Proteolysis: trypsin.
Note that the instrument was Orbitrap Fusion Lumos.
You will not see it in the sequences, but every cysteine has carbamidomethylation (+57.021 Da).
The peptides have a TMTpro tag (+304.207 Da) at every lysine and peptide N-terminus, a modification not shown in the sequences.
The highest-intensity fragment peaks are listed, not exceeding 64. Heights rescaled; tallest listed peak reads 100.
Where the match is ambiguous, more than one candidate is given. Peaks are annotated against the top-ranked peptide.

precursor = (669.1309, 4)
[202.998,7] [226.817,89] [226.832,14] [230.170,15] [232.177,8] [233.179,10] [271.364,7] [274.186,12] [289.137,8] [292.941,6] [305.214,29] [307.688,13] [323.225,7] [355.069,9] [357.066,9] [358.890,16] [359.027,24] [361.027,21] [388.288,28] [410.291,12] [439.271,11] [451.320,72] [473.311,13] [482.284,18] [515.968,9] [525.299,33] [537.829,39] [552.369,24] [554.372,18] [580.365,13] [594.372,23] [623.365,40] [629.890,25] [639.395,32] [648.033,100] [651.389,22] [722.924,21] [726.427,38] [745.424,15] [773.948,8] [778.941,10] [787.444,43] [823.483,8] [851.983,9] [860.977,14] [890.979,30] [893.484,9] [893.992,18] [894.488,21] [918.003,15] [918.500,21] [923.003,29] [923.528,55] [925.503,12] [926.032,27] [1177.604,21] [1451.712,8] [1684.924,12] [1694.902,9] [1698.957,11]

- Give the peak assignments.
  305.21 -> whole tag, 358.89 -> b4+++, 439.27 -> b7+++, 451.32 -> y1+, 473.31 -> b3++, 482.28 -> b8+++, 525.30 -> b9+++, 537.83 -> b4++, 552.37 -> y2+, 594.37 -> b5++, 629.89 -> b6++, 639.40 -> y3+, 722.92 -> b8++, 726.43 -> y4+, 778.94 -> b9-NH3++, 787.44 -> b9++, 851.98 -> b10-H2O++, 860.98 -> b10++, 918.00 -> b11++, 918.50 -> b11++ M+1

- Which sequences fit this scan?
  KAHEIAGEEFNLSSTK
Confidence: 99%

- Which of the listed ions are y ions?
  y1, y2, y3 and y4.

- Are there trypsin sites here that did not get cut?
  The missed-cleavage count is 1, with no cut after K1.